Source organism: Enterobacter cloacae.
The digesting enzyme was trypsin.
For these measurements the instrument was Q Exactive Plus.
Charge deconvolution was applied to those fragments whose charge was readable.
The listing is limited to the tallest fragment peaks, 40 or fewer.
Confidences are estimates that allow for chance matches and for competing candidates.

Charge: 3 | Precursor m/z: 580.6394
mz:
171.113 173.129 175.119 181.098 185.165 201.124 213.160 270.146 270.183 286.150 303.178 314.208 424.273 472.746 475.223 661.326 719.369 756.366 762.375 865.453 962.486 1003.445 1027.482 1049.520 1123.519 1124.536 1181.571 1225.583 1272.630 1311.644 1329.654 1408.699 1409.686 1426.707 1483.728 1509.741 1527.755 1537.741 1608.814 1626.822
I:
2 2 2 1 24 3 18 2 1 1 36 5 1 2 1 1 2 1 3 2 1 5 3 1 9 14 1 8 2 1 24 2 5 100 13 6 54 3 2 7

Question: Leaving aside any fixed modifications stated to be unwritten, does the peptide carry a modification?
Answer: No.

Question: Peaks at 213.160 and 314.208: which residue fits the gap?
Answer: The two peaks differ by 101.048; this matches threonine (T), residue mass 101.048.

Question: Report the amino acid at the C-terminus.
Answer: R, arginine.

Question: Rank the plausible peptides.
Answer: LVTPGIRPAGSESGDQR
Match confidence: very high, 99%

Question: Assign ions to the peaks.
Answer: 171.11 is internal GI, 173.13 is internal VT-CO, 175.12 is y(1), 185.17 is a(2), 201.12 is internal VT, 213.16 is b(2), 286.15 is y(2)-NH3, 303.18 is y(2), 314.21 is b(3), 475.22 is y(4), 719.37 is b(15)^2, 1003.45 is y(10), 1272.63 is y(12), 1311.64 is y(13)-H2O, 1329.65 is y(13), 1408.70 is y(14)-H2O, 1409.69 is y(14)-NH3, 1426.71 is y(14), 1509.74 is y(15)-H2O, 1527.76 is y(15), 1608.81 is y(16)-H2O, 1626.82 is y(16)

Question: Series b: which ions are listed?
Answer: b2, b3 and b15.

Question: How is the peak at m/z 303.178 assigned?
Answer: Ion y(2) is the peak at m/z 303.178: the last 2 residues (QR), charge 1+.

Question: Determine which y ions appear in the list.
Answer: y1, y2, y4, y10, y12, y13, y14, y15 and y16.

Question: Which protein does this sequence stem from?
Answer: Orotidine 5'-phosphate decarboxylase (pyrF, A0A7H8UG66), residues 186 to 202.